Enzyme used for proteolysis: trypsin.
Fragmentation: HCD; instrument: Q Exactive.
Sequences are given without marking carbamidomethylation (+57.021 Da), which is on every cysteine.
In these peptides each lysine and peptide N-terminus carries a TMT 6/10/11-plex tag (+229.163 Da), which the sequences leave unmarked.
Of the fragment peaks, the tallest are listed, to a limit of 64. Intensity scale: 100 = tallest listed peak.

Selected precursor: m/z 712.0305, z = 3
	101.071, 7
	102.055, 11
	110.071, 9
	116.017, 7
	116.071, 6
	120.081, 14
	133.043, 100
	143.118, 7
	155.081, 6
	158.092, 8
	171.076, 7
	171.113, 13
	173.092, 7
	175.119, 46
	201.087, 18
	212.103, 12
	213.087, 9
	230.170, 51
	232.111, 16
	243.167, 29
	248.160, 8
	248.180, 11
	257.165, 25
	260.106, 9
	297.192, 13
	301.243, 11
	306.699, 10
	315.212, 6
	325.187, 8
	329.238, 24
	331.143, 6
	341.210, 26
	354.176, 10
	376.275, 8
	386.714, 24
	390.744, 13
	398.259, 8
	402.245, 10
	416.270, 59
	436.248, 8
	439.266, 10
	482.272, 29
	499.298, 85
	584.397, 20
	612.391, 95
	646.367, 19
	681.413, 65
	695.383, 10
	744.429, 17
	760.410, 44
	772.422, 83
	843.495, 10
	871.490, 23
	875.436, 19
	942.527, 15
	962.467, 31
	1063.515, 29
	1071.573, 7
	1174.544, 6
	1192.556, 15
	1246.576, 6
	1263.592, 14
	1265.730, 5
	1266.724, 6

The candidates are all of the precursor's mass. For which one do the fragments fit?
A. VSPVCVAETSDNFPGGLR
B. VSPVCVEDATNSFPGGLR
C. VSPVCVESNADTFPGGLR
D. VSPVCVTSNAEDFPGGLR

(A)

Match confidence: 0.99
Annotation: immonium C(cam) = 133.043; b4 = 612.391; y5 = 499.298; b5 = 772.422; b2 = 416.270; tag ion = 230.170; y1 = 175.119; y7 = 760.410; y9 = 962.467; y5-17 = 482.272; y10 = 1063.515; b1 = 329.238; b6 = 871.490; a4 = 584.397; y8 = 875.436; y6 = 646.367; internal AE = 201.087; a5 = 744.429; internal VC-28 = 232.111; y11 = 1192.556; b7 = 942.527; y12 = 1263.592; immonium F = 120.081; internal VA = 171.113; internal PGG = 212.103; a1 = 301.243; immonium E = 102.055; y4 = 402.245; a6 = 843.495; internal VC = 260.106; b2-18 = 398.259; internal PGGL = 325.187; y1-17 = 158.092; internal VA-28 = 143.118; b8 = 1071.573; internal AE-28 = 173.092; y11-18 = 1174.544; internal PG = 155.081; y12-17 = 1246.576; internal CVA = 331.143